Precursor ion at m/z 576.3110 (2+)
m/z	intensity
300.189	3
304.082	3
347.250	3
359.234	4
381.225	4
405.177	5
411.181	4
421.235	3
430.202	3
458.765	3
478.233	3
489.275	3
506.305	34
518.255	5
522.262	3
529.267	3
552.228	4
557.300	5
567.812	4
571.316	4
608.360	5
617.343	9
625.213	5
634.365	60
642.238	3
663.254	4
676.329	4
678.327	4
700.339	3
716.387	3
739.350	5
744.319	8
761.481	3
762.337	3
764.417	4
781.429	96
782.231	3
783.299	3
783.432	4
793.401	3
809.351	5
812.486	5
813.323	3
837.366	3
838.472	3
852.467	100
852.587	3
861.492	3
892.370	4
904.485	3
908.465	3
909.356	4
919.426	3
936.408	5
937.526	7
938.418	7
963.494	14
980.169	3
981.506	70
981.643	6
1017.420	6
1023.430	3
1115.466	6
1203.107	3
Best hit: GLEAFQFALR
Estimated confidence: near certain
PTMs: none; Theoretical neutral mass: 1150.6135 Da; Backbone bonds with an ion: 6 of 9; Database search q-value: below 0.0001; Stretches of unproven order: G1-L2, A8-R10
Fragment annotation:
359.234,y3
489.275,y4-NH3
506.305,y4
518.255,b5
617.343,y5-NH3
634.365,y5
764.417,y6-NH3
781.429,y6
852.467,y7
963.494,y8-H2O
981.506,y8

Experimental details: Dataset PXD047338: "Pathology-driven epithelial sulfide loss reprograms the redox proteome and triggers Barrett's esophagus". This one is from Homo sapiens. Experimental condition: material: esophageal biopsy. The digestion used trypsin. The mass spectrometer was timsTOF Pro 2.